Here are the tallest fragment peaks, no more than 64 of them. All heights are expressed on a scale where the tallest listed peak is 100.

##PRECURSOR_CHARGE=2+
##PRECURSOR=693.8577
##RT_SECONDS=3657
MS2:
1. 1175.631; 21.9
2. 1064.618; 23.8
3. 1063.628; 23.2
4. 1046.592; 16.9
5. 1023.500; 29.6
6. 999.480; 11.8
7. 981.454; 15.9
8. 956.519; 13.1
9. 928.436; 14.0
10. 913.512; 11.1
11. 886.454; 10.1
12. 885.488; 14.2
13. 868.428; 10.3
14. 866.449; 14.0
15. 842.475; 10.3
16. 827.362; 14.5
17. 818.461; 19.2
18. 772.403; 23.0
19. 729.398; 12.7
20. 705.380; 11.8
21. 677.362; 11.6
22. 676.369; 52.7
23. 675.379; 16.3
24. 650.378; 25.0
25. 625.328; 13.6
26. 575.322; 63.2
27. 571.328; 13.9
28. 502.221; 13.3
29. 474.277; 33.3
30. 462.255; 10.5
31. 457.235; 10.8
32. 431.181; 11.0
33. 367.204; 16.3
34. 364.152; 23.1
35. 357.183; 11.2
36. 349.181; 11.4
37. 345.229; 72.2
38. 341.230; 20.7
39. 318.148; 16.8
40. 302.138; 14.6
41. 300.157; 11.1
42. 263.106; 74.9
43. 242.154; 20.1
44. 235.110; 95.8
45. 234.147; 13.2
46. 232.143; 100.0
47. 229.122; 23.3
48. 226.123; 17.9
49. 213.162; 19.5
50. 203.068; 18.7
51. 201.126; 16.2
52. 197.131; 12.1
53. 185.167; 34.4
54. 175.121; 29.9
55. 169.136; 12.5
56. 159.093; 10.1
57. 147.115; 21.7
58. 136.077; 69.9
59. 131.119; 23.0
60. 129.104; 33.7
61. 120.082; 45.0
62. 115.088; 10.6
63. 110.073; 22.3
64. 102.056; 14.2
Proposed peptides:
1. SDVEAIFSK(carb)YGK (confidence 0.75)
Precursor neutral mass: 1385.701 Da
Assignments: 136.077 Y immonium | 120.082 F immonium | 129.104 y1-H2O | 772.403 y6 | 147.115 y1 | 203.068 b2 | 367.204 y3 | 302.138 b3 | 885.488 y7 | 102.056 E immonium | 625.328 y5 | 502.221 b5 | 956.519 y8 | 431.181 b4

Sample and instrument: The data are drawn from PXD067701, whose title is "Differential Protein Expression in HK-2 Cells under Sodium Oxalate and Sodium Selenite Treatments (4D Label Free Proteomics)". organism=Homo sapiens. Recorded for this sample: strain: HK-2; material: cells. Digestion protease: trypsin. Setup: Q Exactive, HCD.